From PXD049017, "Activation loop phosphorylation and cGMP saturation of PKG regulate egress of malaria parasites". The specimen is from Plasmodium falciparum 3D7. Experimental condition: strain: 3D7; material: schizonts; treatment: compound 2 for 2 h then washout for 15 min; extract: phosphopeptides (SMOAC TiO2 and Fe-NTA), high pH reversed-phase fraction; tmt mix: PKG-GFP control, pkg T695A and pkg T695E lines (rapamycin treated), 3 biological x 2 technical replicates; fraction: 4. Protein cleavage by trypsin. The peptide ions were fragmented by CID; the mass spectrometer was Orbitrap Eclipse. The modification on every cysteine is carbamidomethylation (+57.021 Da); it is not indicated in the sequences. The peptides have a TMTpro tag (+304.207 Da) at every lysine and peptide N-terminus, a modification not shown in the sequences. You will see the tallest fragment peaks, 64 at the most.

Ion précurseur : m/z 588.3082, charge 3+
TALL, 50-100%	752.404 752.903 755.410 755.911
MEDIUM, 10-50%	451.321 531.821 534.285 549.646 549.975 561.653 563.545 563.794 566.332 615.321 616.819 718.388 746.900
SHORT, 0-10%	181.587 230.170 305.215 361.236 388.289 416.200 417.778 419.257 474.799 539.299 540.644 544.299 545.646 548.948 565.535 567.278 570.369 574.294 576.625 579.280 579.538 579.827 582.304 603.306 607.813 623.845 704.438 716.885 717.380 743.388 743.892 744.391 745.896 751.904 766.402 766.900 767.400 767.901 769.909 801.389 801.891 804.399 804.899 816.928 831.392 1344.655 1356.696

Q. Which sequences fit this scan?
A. NDS(+79.97)NNINRK
Reliability: 0.99

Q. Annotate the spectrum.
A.
whole tag	305.215
y3++	361.236
y4++	417.778
b1	419.257
y1	451.321
y5++	474.799
y6++	531.821
b2	534.285
y7-H3PO4++	566.332
precursor-H2O+++	582.304
b3-H3PO4	603.306
b8-H3PO4++	607.813
y7++	615.321
y8-H3PO4++	623.845
y3-NH3	704.438
b5-H3PO4	831.392
y8	1344.655

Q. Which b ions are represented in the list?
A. b1 and b2.

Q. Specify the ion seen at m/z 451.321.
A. For m/z 451.321, the assignment is y1: the last residue (K), charge 1+.